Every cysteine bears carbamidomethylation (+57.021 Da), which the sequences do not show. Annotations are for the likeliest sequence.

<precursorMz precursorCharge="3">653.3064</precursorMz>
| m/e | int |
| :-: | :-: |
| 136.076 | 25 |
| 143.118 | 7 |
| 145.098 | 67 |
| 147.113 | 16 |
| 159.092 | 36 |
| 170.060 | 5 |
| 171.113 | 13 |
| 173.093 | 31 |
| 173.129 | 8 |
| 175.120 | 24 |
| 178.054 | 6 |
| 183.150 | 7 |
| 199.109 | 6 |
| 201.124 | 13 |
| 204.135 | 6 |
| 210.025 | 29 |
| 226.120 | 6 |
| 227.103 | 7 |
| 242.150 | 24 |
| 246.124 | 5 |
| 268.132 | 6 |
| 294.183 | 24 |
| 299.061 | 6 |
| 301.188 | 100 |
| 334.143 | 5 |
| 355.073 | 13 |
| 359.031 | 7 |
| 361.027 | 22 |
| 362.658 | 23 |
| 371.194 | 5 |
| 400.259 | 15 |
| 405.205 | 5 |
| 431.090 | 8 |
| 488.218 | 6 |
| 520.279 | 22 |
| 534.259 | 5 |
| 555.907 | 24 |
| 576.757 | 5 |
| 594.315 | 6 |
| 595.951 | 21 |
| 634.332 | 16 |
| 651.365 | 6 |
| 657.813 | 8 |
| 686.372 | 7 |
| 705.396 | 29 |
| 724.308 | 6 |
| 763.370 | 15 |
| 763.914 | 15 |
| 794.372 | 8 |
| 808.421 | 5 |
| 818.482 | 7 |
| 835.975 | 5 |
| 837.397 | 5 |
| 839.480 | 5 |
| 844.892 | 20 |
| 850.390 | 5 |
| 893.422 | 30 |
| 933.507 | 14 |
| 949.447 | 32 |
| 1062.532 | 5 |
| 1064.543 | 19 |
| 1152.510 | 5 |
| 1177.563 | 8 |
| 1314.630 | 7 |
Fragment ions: y1+ at 147.113 | y2+ at 294.183 | y4+ at 520.279 | y5+ at 634.332 | y6+ at 763.370 | y7+ at 949.447 | y8+ at 1062.532 | y9+ at 1177.563 | y10+ at 1314.630 | y10++ at 657.813 | y12++ at 794.372 | y13++ at 844.892 | y14++ at 893.422 | y14+++ at 595.951 | b2+ at 173.093 | b4+ at 371.194 | a2+ at 145.098 | a3+ at 242.150 | int. PTSWHD at 724.308 | imm. W at 159.092
Possible peptides:
#1 TAPTSWHDLWENPEFK: almost certain, 99%
Modifications: none
Elemental formula: C91H124N22O27
Precursor error: -1.7 ppm
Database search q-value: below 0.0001
Probable co-eluting peptide: AGIMDIAAYVPGK, 2+, precursor 653.35. Ions: y2+ at 204.135 | y3+ at 301.188 | y4+ at 400.259 | b5+ at 488.218 | y7+ at 705.396 | y8+ at 818.482 | y9+ at 933.507

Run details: Digestion of the proteins employed trypsin. MS used: Q Exactive.